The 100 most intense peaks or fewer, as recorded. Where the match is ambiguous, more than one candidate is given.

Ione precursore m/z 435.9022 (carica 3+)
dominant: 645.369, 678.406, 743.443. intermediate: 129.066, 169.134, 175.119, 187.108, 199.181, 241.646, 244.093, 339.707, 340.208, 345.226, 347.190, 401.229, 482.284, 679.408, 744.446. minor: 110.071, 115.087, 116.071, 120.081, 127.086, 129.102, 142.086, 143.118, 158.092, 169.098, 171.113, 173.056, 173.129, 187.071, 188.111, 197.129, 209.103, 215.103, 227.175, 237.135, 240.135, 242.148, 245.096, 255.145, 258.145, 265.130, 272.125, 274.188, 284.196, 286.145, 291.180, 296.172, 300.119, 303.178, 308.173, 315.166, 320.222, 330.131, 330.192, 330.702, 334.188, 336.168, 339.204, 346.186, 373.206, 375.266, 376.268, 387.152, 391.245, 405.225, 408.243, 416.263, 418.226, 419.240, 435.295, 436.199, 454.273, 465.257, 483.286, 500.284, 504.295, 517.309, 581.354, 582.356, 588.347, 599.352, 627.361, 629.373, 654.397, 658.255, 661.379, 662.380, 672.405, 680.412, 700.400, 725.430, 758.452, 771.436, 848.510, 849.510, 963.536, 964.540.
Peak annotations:
- y1+, 175.119
- y2+, 274.188
- y3+, 345.226
- y4+, 482.284
- y4++, 241.646
- y5+, 581.354
- y5++, 291.180
- y6+, 678.406
- y6++, 339.707
- y8+, 848.510
- y9+, 963.536
- b2+, 129.066
- b3+, 244.093
- y1-NH3+, 158.092
- y4-NH3+, 465.257
- y6-NH3+, 661.379
- VDG internal, 272.125
- VHA internal, 308.173
- DVD internal, 330.131
- PVH internal, 334.188
- DVDG internal, 387.152
- PVHA internal, 405.225
- PVHAV internal, 504.295
- immonium H, 110.071
- y4++ isotope, 242.148
- b3+ isotope, 245.096
- y6++ isotope, 340.208
- y4+ isotope, 483.286
- y5+ isotope, 582.356
- y6-NH3+ isotope, 662.380
- y6+ isotope, 679.408
- y6+ 2nd isotope, 680.412
- y8+ isotope, 849.510
- y9+ isotope, 964.540
Leading candidate: GADVDGIPVHAVR - high
Molecular formula: C56H92N18O18
Calculated mass: 1304.6837 Da
Intensity explained: 47%
Backbone bonds with an ion: 10 of 12
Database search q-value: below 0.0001
Observed mass: 1304.685 Da
Residues whose order the peaks leave open: G1-A2, G6-I7

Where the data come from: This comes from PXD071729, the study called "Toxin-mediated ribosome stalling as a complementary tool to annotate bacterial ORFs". Source species: Mycobacterium tuberculosis H37Rv. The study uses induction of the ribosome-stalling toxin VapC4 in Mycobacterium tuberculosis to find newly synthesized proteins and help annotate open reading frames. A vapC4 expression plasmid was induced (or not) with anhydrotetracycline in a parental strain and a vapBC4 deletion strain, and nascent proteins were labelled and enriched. For digestion, trypsin was used. The experiment used Orbitrap Eclipse as its mass spectrometer.